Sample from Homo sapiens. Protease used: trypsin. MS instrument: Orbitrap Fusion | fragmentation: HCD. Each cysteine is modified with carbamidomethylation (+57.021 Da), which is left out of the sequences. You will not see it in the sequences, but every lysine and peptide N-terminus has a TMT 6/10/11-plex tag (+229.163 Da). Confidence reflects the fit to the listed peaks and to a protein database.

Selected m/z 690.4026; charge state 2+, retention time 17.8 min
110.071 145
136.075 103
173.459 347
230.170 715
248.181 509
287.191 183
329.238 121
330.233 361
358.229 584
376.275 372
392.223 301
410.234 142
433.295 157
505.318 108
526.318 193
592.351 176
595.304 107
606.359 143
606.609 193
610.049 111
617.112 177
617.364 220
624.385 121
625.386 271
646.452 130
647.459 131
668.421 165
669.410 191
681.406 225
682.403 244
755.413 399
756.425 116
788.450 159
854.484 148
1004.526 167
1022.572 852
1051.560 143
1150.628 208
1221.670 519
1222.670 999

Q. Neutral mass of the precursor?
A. It is 1378.791 Da, since (m/z − 1.00728) × 2 gives that value.

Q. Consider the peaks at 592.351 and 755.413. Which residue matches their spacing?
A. For a gap of 163.062, the match is tyrosine (Y), with residue mass 163.063.

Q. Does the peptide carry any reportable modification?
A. No, none.

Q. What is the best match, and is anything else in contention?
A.
#1 GAPAVYSEK [firm]

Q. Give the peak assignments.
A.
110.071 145 ?
136.075 103 Imm-Y
173.459 347 ?
230.170 715 tag ion
248.181 509 ?
287.191 183 b1
329.238 121 ?
330.233 361 a2
358.229 584 b2
376.275 372 y1
392.223 301 ?
410.234 142 ?
433.295 157 ?
505.318 108 y2
526.318 193 b4
592.351 176 y3
595.304 107 ?
606.359 143 ?
606.609 193 ?
610.049 111 ?
617.112 177 ?
617.364 220 ?
624.385 121 ?
625.386 271 b5
646.452 130 ?
647.459 131 ?
668.421 165 ?
669.410 191 ?
681.406 225 ?
682.403 244 ?
755.413 399 y4
756.425 116 ?
788.450 159 b6
854.484 148 y5
1004.526 167 b8
1022.572 852 y7
1051.560 143 ?
1150.628 208 ?
1221.670 519 ?
1222.670 999 ?

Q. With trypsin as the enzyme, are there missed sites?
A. The peptide contains none.

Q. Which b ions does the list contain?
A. b1, b2, b4, b5, b6 and b8.